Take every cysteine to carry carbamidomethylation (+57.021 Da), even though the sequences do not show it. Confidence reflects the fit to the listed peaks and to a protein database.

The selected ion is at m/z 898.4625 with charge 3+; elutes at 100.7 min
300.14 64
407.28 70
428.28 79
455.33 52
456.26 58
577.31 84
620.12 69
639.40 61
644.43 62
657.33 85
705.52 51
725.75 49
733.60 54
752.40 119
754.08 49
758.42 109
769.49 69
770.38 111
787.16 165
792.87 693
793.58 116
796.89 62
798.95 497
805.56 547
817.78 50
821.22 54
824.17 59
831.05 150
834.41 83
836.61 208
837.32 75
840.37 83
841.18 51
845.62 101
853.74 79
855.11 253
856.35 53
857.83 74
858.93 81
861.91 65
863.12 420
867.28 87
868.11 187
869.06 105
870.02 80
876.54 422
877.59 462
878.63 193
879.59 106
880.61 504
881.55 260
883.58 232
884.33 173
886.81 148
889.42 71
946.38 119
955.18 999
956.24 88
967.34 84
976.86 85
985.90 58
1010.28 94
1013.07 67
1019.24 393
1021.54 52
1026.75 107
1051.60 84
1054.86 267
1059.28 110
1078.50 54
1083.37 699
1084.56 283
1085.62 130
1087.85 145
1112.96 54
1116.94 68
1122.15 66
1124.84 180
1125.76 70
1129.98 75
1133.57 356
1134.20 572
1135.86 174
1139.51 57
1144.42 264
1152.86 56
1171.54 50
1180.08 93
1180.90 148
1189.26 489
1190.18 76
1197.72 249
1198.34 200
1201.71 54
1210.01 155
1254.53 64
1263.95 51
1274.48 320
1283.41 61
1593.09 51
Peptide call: WLQTGAKPSDTVRNLFSSQGIMEK - 99%
Modifications: none; Matched intensity: 38%; Bonds covered: 16 of 23; Protein match: Small ribosomal subunit protein bS16 (rpsP, P21474); Location: 59-82; Protein's organism: Bacillus subtilis; Measured neutral mass: 2692.366 Da; Residues whose order the peaks leave open: P8-S9, T11-N14, F16-Q19
Peak identities: b2 (300.14), y3 (407.28), b3 (428.28), y5 (577.31), b6-H2O (639.40), b6 (657.33), y22 3+ (798.95), y14 2+ (805.56), b15 2+ (834.41), y23 3+ (836.61), y15 2+ (863.12), y17 2+ (955.18), y18 2+ (1019.24), y19 2+ (1054.86), b19 2+ (1059.28), y20 2+ (1083.37), b20 2+ (1087.85), y21 2+ (1133.57), y10 (1139.51), b21 2+ (1144.42), y22 2+ (1197.72), b22 2+ (1210.01), b23 2+ (1274.48)

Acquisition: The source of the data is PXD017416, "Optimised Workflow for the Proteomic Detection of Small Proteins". Taxon: Bacillus subtilis subsp. subtilis str. 168. Conditions of this sample: strain: 168 trp+; material: cells; extract: Lys-C digest; method: LTQ Orbitrap Elite, CID. The method of fragmentation was CID. Fragment masses are of low resolution, good to about 0.5 m/z.